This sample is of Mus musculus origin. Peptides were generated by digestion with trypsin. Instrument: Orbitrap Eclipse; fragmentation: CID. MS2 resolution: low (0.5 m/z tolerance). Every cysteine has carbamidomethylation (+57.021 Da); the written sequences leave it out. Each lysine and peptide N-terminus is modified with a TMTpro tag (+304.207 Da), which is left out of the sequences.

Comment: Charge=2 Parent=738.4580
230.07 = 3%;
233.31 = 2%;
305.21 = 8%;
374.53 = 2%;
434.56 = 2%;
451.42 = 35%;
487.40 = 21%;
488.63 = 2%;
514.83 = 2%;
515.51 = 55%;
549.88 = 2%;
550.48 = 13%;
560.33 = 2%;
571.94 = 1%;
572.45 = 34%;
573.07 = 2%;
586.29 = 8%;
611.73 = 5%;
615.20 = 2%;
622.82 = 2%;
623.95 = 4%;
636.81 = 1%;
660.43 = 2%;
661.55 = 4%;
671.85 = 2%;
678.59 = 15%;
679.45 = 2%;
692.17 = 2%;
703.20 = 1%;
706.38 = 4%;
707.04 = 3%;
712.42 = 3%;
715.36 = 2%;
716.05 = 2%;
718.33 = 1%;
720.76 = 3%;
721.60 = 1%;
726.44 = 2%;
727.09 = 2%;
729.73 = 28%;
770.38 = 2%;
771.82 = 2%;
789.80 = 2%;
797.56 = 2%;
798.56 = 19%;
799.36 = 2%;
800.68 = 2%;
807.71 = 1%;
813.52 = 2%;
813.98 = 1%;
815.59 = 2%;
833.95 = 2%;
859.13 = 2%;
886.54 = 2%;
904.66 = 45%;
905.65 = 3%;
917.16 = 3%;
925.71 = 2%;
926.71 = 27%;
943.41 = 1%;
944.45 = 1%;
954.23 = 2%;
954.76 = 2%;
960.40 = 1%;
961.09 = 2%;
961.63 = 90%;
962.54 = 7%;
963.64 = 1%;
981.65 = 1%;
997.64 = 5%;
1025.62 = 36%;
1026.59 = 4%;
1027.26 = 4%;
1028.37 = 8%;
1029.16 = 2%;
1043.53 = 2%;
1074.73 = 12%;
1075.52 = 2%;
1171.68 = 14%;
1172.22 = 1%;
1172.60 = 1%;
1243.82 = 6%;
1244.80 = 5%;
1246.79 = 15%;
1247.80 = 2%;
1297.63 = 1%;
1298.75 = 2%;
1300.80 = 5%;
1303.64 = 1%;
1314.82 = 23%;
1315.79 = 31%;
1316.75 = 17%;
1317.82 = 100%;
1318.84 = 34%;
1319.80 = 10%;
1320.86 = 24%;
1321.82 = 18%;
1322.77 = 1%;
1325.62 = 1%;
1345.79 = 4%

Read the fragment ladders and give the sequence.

Precursor neutral mass is 1474.901 Da (m/z 738.4580, charge state 2+).

Here is the y series, read from the C-terminus and starting from water plus a proton (19.018):
y1 451.42: +432.40 = K(+304.21)
y2 550.48: +99.06 = V
y3 678.59: +128.11 = Q
y5 904.66: +226.07 = a gap (could be E + P, or L/I + L/I, in either order)
y6 961.63: +56.97 = G
y7 1074.73: +113.10 = L/I
The whole peptide (MH+) lies 401.18 above the last y ion, matching P with the terminal +304.21

Series: b; read from: N-terminus; start: a proton (1.007):
b2 515.51: +514.50 = a gap (could be L/I + P, after taking off the terminal +304.21, in either order)
b3 572.45: +56.94 = G
b5 798.56: +226.11 = a gap (could be E + P, or L/I + L/I, in either order)
b6 926.71: +128.15 = Q
b7 1025.62: +98.91 = V
Last b ion to MH+ minus water: 432.28 = K(+304.21)

Putting the steps together: PLG<226.11>QVK. This is not a full sequence. L stands for leucine or isoleucine, which have the same mass.

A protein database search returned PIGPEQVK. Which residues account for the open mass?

- PE: calculated 226.095, observed 226.11
Whole peptide: calculated 1474.900 Da, measured 1474.901.

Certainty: very high, 99%
Peak assignments: 451.42 is y1, 487.40 is a2, 515.51 is b2, 550.48 is y2, 572.45 is b3, 660.43 is y3-18, 661.55 is y3-17, 678.59 is y3, 679.45 is y3 M+1, 729.73 is precursor-18(2+), 798.56 is b5, 904.66 is y5, 905.65 is y5 M+1, 926.71 is b6, 961.63 is y6, 962.54 is y6 M+1, 997.64 is a7, 1025.62 is b7, 1026.59 is b7 M+1, 1074.73 is y7